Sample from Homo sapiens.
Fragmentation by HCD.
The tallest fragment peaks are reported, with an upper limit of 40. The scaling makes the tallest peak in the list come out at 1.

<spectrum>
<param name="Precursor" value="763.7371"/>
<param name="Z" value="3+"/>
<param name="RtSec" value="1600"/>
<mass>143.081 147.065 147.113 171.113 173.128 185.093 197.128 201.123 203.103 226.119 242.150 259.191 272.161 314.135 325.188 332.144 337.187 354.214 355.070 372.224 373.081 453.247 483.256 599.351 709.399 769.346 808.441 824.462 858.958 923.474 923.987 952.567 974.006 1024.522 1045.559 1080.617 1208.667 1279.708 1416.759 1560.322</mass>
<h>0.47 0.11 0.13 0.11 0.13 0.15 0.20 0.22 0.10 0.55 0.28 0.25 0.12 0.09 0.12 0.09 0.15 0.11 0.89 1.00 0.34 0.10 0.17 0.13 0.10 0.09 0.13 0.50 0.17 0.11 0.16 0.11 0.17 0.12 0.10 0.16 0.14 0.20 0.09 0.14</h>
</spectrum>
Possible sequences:
  AAVTTETAQHAQGAKPQVQPQK [0.99]
Chemical formula: C97H161N31O33
Monoisotopic mass: 2288.1873 Da
Precursor error: +0.9 ppm
Bond coverage: 15 of 21
Order not shown by the fragments: A8-Q9, G13-A14, P16-Q17, V18-Q19, P20-Q21
Annotation: 143.08 [b2]; 147.11 [y1]; 171.11 [int AV]; 173.13 [int VT-CO]; 185.09 [int TT-H2O]; 201.12 [int VT]; 203.10 [int TT]; 226.12 [int PQ]; 242.15 [b3]; 272.16 [int AVT]; 314.14 [int TTE-H2O]; 325.19 [b4-H2O]; 332.14 [int TTE]; 354.21 [y3-H2O]; 372.22 [y3]; 453.25 [int PQVQ]; 483.26 [y4-NH3]; 599.35 [y5]; 808.44 [y15^2+]; 824.46 [y7]; 858.96 [y16^2+]; 923.47 [y17^2+]; 952.57 [y8]; 974.01 [y18^2+]; 1024.52 [y19^2+]; 1080.62 [y10]; 1208.67 [y11]; 1279.71 [y12]; 1416.76 [y13]